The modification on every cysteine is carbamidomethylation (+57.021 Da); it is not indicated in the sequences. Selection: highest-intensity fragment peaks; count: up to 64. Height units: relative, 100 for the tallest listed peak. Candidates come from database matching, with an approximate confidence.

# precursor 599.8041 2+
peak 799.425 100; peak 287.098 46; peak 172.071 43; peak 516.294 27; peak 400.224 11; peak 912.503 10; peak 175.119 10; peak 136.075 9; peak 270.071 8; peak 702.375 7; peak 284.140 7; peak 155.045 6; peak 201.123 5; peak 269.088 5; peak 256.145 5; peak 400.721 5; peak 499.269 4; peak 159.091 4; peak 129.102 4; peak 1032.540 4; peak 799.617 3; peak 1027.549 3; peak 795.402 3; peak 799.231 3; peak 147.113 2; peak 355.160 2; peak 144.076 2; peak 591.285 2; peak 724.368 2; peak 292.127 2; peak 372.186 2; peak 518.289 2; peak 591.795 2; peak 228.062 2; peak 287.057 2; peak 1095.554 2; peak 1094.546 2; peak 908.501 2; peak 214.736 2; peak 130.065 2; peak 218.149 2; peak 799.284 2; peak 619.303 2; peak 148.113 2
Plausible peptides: {"NGDLPWPMLR": "confident"}
Modified residues: none
Theoretical neutral mass: 1197.5965 Da
Precursor error: -2.3 ppm
Bond coverage: 6 of 9
Ions assigned:
- a2, 144.076
- b2-NH3, 155.045
- imm. W, 159.091
- b2, 172.071
- y1, 175.119
- int(PW-CO), 256.145
- b3-H2O, 269.088
- b3-NH3, 270.071
- int(PW), 284.140
- b3, 287.098
- y4-NH3, 499.269
- y4, 516.294
- precursor-NH3^2, 591.285
- y5, 702.375
- y6, 799.425
- y7, 912.503
- y8, 1027.549

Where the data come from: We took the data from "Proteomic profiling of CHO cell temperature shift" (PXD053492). The sample comes from Cricetulus griseus. Sample details: strain: CHO-K1 (monoclonal antibody producing); material: cells; medium: SFM-II; treatment: temperature shift to 31 °C. The protein sample was treated with trypsin for digestion. Note that the data were acquired on Orbitrap Eclipse with HCD fragmentation.